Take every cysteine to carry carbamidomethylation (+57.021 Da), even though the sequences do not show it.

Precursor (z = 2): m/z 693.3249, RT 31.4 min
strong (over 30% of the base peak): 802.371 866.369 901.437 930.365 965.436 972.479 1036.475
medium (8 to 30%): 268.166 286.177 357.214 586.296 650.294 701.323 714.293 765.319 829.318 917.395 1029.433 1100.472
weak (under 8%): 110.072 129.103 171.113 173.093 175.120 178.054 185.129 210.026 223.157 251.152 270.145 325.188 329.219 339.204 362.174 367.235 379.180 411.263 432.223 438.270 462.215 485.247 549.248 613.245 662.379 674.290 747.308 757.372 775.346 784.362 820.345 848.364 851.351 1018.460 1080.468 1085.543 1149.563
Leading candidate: ATIAVTDTSM(+15.99)GM(+15.99)R
Confidence in the match: 99%
Formula: C54H96N16O22S2; Calculated monoisotopic mass: 1384.6327 Da; Mass error: +1.9 ppm; Bond coverage: 9 of 12; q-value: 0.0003; Protein's organism: Chlamydomonas reinhardtii; Order taken from the database: A1-T2, S9-M10, G11-M12
Explained peaks: 173.093 b2, 175.120 y1, 268.166 b3-H2O, 286.177 b3, 329.219 a4, 339.204 b4-H2O, 357.214 b4, 379.180 y3, 438.270 b5-H2O, 462.215 y4-CH4SO, 549.248 y5-CH4SO, 613.245 y5, 650.294 y6-CH4SO, 714.293 y6, 765.319 y7-CH4SO, 829.318 y7, 866.369 y8-CH4SO, 930.365 y8, 965.436 y9-CH4SO, 1029.433 y9, 1036.475 y10-CH4SO, 1100.472 y10, 1149.563 y11-CH4SO

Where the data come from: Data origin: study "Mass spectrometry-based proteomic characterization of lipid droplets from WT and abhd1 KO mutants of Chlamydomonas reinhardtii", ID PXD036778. Taxonomy: Chlamydomonas reinhardtii. Lipid droplets were isolated from nitrogen-starved Chlamydomonas reinhardtii wild type and two abhd1 insertional knockout mutants. Label-free proteomics compares the LD protein composition between the mutants and wild type, with three replicates each. The sample: material: isolated lipid droplets; treatment: nitrogen starvation; genotype: abhd1-1 knockout. Protein cleavage by trypsin. The instrument was Q Exactive HF.